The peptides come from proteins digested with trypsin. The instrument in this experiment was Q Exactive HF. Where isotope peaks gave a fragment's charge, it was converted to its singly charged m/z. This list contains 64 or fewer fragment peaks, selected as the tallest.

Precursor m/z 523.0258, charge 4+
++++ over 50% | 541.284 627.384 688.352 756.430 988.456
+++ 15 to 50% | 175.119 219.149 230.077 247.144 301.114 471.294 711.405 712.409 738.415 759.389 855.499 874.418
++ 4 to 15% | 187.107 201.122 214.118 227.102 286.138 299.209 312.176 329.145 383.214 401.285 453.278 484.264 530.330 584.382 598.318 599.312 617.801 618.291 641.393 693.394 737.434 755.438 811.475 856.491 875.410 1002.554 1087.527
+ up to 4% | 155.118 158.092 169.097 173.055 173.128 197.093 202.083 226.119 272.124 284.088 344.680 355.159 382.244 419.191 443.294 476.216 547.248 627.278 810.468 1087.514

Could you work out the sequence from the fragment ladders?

The precursor has m/z 523.0258 and charge 4+, which gives a neutral mass of 2088.074 Da.

y series, read from the C-terminus, beginning at water plus a proton (19.018):
y1 175.119: +156.101 = R
y2 312.176: +137.057 = H
y3 383.214: +71.038 = A
y4 484.264: +101.050 = T
y5 541.284: +57.020 = G
y6 688.352: +147.068 = F
y7 759.389: +71.037 = A
y8 874.418: +115.029 = D
y9 988.456: +114.038 = N
y10 1087.527: +99.071 = V
The gap from the last y ion to the whole peptide (MH+) is 1001.55, which corresponds to a gap, left open

The b-ion series, read from the N-terminus, with a start of 1.007 (one proton):
b 299.209: +298.202 = a gap, left open
b 471.294: +172.085 = a gap consistent with A + T
b 584.382: +113.088 = L/I
b 641.393: +57.011 = G
b 756.430: +115.037 = D
b 855.499: +99.069 = V
b 1002.554: +147.055 = F

Together the steps give (298.202 Da)(172.085 Da)LGDVFVNDAFGTAHR, with each open stretch written as its mass. L stands for leucine or isoleucine, which have the same mass.

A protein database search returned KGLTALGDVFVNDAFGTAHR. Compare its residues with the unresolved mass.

298.202 Da is KGL, whose residues add up to 298.200.
172.085 Da is TA, whose residues add up to 172.085.
Peptide mass: 2088.075 Da (calculated).

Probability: 0.99
Assigned peaks: y1 = 175.119, y2 = 312.176, y3 = 383.214, y4 = 484.264, y5 = 541.284, y6 = 688.352, y6(2+) = 344.680, y7 = 759.389, y8 = 874.418, y9 = 988.456, y10 = 1087.527, y11(2+) = 617.801, b3 = 299.209, b5 = 471.294, b6 = 584.382, b7 = 641.393, b8 = 756.430, b9 = 855.499, b10 = 1002.554, y1-NH3 = 158.092, b2-NH3 = 169.097, b4-H2O = 382.244, b5-H2O = 453.278, b8-H2O = 738.415, a5 = 443.294, internal GD = 173.055, internal ND-CO = 202.083, internal VN = 214.118, internal VF-CO = 219.149, internal ND = 230.077, internal VF = 247.144, internal GDV = 272.124, internal LGD = 286.138, internal NDA = 301.114, internal VND = 329.145, internal GDVF = 419.191, internal FVND = 476.216